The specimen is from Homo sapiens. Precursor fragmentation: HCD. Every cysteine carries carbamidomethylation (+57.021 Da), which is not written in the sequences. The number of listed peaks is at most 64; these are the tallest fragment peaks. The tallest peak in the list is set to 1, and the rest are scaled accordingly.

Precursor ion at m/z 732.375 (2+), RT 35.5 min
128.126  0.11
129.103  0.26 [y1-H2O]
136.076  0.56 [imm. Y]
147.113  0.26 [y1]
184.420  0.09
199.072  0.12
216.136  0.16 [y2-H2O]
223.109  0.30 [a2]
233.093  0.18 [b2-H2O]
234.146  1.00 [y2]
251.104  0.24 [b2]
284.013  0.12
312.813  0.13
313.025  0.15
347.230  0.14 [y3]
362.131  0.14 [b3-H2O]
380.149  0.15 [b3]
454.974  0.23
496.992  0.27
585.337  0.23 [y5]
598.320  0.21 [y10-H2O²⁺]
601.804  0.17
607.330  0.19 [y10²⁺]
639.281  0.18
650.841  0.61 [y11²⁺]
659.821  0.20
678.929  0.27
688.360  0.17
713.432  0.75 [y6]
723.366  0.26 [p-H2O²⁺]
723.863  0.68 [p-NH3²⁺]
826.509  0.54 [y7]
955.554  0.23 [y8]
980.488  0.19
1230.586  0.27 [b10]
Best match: YSEEELKTHISK [0.99]
Modifications: none; Intensity explained: 76%; Precursor neutral mass: 1462.735 Da